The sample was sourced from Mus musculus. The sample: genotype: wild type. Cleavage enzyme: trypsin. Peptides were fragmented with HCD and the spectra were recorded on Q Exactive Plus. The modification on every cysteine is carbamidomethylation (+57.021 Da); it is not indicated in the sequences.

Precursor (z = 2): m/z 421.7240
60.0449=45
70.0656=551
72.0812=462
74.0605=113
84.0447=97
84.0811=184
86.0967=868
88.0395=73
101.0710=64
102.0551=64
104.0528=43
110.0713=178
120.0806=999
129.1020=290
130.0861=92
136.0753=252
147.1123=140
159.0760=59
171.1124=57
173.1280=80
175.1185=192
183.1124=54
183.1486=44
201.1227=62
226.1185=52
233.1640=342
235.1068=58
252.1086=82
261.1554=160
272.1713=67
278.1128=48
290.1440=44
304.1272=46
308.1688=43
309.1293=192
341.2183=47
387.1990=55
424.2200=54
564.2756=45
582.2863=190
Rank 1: FLGTYNK
Conf.: uncertain, 40%
Could also be: none found
Fragment matches: imm. F = 120.0806; imm. L/I = 86.0967; a2+ = 233.1640; y1-H2O+ = 129.1020; imm. Y = 136.0753; b5+ = 582.2863; imm. K-NH3 = 84.0811; b2+ = 261.1554; y1+ = 147.1123; imm. T = 74.0605; y1-NH3+ = 130.0861; GT internal = 159.0760; LG internal = 171.1124; y3+ = 424.2200; YN internal = 278.1128; b5-H2O+ = 564.2756